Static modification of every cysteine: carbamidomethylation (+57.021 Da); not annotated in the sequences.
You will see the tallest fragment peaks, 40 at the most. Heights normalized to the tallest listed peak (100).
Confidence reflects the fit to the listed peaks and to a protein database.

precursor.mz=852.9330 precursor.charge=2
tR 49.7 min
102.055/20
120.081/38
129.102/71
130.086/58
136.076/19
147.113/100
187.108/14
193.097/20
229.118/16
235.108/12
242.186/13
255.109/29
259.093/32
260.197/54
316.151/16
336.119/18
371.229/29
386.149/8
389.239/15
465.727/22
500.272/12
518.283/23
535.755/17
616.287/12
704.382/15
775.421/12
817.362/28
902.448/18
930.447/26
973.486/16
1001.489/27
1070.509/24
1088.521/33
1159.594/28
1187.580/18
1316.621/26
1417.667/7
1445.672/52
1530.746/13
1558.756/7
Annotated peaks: 147.113 = y1 +K; 260.197 = y2 +L; 389.239 = y3 +E; 518.283 = y4 +E; 704.382 = y6 +SV; 775.421 = y7 +A; 616.287 = b5; 817.362 = b7 +SN; 930.447 = b8 +L; 465.727 = b8^2+; 1001.489 = b9 +A; 1088.521 = b10 +S; 1187.580 = b11 +V; 1316.621 = b12 +E; 1445.672 = b13 +E; 1558.756 = b14 +L; 129.102 = y1-H2O; 130.086 = y1-NH3; 242.186 = y2-H2O; 371.229 = y3-H2O; 500.272 = y4-H2O; 255.109 = b2-NH3; 386.149 = b3-NH3; 1070.509 = b10-H2O; 535.755 = b10-H2O^2+; 902.448 = a8; 973.486 = a9; 1159.594 = a11; 1417.667 = a13; 187.108 = internal-SV; 229.118 = internal-VE; 259.093 = internal-EE; 316.151 = internal-SVE; 102.055 = immonium E
What it could be:
1) DRMVNSNLASVEELK (99%)
Elemental formula: C70H121N21O26S | Calculated monoisotopic mass: 1703.8512 Da | Protein's organism: Mus musculus

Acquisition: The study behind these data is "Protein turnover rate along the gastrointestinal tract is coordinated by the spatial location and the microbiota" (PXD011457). Source organism: Mus musculus. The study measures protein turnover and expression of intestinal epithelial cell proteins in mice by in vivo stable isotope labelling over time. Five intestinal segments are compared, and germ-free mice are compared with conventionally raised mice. The sample: fraction: SAX fraction pH 3. The digesting enzyme was trypsin. Fragmentation mode: HCD.